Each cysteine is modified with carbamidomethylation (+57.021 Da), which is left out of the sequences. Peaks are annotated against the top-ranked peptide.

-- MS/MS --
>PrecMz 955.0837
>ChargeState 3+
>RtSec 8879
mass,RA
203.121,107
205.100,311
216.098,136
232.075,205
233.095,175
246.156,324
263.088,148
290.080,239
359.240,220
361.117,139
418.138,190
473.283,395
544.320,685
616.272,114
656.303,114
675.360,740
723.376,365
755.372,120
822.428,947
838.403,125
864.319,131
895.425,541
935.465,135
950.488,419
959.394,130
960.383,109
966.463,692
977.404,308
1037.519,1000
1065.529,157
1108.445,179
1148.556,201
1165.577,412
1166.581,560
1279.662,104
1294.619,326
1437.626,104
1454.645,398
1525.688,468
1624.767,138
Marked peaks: 246.156: y2; 359.240: y3; 473.283: y4; 544.320: y5; 675.360: y6; 822.428: y7; 950.488: y8; 1037.519: y9; 1165.577: y10; 1294.619: y11; 1454.645: y12; 1525.688: y13; 1624.767: y14; 233.095: b2; 864.319: b7; 977.404: b8; 1108.445: b9; 1148.556: y10-NH3; 1437.626: y12-NH3; 959.394: b8-H2O; 960.383: b8-NH3; 205.100: a2; 216.098: int(QS); 232.075: int(AC); 263.088: int(MM); 290.080: int(CE); 361.117: int(ACE); 418.138: int(CEQ); 1166.581: y10 isotope
Best hit: TMEDSWNIMMVACEQSQFMANLAR
Match confidence: 0.99
Mods: only the fixed ones; Formula: C119H187N33O39S5; Mass error: +0.9 ppm; Bonds covered: 17 of 23; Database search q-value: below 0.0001; Neutral mass: 2862.229 Da

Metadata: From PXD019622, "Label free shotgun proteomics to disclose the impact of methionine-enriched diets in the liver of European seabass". Taxon: Dicentrarchus labrax. Sample details: material: liver; time: 85 days of feeding. Peptides were produced with trypsin as the protease. Run on Q Exactive.